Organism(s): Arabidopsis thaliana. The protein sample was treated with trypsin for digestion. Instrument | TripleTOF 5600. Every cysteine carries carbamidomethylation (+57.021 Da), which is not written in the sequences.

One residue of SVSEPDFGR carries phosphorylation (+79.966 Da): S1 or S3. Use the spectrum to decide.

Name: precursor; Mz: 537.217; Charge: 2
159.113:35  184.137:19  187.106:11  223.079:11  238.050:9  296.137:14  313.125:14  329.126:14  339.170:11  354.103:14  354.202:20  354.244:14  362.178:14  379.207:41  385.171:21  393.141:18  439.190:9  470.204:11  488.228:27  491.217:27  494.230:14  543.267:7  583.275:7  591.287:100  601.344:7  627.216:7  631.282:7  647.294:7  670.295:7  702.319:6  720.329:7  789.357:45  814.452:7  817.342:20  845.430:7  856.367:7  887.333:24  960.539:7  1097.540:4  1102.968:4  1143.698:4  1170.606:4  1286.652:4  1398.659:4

Modification at S3 explains b(2) at 187.106 and y(7) at 887.333; modification at S1 does not. The site is S3: SVS(ph)EPDFGR.

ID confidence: near certain
Fragment assignments:
ion	m/z
y(5)	591.287
y(7)-H3PO4	789.357
y(3)	379.207
a(2)	159.113
precursor-H3PO4++	488.228
y(7)	887.333
b(4)-H3PO4	385.171
b(3)	354.103
y(3)-NH3	362.178
y(4)	494.230
b(2)	187.106
y(6)	720.329
y(6)-H2O	702.319